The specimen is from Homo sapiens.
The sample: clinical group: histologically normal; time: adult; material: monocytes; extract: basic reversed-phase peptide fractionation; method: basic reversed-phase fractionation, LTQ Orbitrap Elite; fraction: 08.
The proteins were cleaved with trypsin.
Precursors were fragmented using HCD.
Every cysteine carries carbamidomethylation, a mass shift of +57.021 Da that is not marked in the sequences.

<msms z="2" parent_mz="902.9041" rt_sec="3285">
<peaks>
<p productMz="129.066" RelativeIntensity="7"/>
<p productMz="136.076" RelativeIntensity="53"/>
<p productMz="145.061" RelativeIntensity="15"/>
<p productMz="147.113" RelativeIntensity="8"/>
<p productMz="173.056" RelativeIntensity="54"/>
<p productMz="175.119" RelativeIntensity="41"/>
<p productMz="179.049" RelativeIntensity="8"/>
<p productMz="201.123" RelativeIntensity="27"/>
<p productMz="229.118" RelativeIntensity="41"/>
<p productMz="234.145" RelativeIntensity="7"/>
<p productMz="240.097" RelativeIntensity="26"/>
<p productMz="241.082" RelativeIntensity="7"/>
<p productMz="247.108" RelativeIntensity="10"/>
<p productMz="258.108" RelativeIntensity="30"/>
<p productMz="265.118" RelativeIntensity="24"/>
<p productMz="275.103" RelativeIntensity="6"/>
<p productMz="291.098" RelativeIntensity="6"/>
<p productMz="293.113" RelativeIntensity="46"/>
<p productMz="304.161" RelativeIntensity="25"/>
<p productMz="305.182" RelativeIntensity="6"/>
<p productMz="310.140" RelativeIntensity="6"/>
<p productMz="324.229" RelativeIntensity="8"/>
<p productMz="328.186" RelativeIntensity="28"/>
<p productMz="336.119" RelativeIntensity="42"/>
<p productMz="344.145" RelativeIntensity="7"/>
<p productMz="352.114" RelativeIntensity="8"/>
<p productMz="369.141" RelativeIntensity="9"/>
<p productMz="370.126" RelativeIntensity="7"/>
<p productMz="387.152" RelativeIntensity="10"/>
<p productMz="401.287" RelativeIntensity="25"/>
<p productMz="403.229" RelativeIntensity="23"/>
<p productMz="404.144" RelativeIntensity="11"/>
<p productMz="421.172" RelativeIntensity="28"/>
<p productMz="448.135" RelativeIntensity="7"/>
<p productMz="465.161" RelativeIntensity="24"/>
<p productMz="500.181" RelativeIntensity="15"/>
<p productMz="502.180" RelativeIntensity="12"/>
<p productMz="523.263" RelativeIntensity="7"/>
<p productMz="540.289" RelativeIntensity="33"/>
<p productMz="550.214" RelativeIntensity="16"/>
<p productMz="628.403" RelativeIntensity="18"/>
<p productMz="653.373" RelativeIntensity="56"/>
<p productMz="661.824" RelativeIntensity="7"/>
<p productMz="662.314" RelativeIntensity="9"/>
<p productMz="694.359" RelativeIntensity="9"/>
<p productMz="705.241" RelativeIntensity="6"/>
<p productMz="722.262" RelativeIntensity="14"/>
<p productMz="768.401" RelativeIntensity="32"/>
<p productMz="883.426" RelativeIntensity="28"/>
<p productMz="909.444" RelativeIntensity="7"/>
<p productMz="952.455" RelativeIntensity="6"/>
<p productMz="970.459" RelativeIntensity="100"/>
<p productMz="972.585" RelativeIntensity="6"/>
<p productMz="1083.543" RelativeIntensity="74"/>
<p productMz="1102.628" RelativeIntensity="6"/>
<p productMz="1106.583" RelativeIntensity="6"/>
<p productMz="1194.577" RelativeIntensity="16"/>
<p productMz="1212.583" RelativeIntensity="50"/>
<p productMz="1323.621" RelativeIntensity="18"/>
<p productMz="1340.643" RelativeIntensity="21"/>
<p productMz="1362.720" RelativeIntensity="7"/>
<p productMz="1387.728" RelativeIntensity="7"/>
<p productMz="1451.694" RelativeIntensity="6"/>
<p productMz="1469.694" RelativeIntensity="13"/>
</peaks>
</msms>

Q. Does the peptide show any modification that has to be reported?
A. Yes. The peptide carries the following: carbamylation on the N-terminus.

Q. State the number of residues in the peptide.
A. Length: 14 residues.

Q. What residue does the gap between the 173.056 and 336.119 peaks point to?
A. The separation is 163.063, consistent with tyrosine (Y) at residue mass 163.063.

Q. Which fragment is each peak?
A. {"y1 +R": 175.119, "y2 +E": 304.161, "y3 +V": 403.229, "y4 +H": 540.289, "y5 +L": 653.373, "y6 +D": 768.401, "y7 +D": 883.426, "y8 +S": 970.459, "y9 +L": 1083.543, "y10 +E": 1212.583, "y11 +Q": 1340.643, "y12 +E": 1469.694, "b1 +(carb)-E": 173.056, "b2 +Y": 336.119, "b3 +E": 465.161, "b5 +QE": 722.262, "y4-NH3": 523.263, "y8-H2O": 952.455, "y10-H2O": 1194.577, "y11-NH3": 1323.621, "y11-H2O++": 661.824, "y11-NH3++": 662.314, "b5-NH3": 705.241, "a1": 145.061, "internal LS": 201.123, "internal DL": 229.118, "internal EQ-H2O": 240.097, "internal EQ": 258.108, "internal YE-CO": 265.118, "internal YE-H2O": 275.103, "internal YE": 293.113, "internal DDL": 344.145, "internal EQE-H2O": 369.141, "internal EQE": 387.152, "internal YEQ": 421.172, "internal YEQE": 550.214, "Imm-Y": 136.076}

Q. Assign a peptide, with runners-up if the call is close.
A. (carb)-EYEQELSDDLHVER
P(correct): 0.99

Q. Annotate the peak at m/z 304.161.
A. Ion y2 is the peak at m/z 304.161: the last 2 residues (ER), charge 1+.